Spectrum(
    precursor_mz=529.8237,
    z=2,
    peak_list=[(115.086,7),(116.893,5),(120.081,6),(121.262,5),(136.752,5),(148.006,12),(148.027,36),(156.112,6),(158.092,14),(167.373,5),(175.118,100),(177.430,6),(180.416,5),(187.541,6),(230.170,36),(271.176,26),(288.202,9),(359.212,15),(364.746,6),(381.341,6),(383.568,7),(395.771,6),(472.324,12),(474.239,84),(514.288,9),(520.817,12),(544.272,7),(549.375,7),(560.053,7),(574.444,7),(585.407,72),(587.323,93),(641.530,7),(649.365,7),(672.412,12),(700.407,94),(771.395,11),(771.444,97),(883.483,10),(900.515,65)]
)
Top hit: (tmt)-EDLLALR
Estimated probability: 50%
Other possibilities: (tmt)-EDILALR, probability 50%
Peak labels for the first candidate:
158.092 y1-NH3
175.118 y1
230.170 cleaved tag
271.176 y2-NH3
288.202 y2
359.212 b1
472.324 y4
474.239 b2
520.817 precursor-H2O^2+
585.407 y5
587.323 b3
672.412 a4
700.407 b4
771.444 b5

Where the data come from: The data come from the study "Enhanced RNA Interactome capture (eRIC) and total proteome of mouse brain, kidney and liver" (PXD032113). The sample under study is from Mus musculus. The sample: strain: C57BL/6J; genotype: wild type. The digest was prepared with trypsin. The measurements were made on Orbitrap Fusion Lumos.